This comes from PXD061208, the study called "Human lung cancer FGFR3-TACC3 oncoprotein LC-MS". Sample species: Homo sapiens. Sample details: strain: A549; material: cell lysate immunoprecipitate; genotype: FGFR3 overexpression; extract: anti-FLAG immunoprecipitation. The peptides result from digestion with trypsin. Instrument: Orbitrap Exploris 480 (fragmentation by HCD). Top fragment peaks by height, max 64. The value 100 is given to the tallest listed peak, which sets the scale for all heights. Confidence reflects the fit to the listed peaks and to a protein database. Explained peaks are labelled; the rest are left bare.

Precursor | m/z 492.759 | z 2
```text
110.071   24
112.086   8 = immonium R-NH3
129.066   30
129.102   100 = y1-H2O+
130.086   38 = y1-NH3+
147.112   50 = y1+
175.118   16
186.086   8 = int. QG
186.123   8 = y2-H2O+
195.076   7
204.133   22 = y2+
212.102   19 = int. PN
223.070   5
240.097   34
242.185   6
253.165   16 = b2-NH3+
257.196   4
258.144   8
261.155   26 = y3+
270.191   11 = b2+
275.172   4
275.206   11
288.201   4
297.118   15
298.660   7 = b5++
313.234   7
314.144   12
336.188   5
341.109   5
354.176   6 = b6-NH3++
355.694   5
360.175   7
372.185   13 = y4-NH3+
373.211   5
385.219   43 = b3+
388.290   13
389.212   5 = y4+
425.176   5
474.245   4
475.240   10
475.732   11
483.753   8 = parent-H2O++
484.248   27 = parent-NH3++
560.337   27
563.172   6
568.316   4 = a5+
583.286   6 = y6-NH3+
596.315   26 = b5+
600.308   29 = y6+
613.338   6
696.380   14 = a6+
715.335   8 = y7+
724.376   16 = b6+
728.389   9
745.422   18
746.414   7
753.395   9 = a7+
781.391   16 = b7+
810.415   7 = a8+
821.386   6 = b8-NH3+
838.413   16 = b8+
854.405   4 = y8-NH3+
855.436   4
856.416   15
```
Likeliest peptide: IRDPNQGGK (confidence 0.75)
Neutral mass: 983.503 Da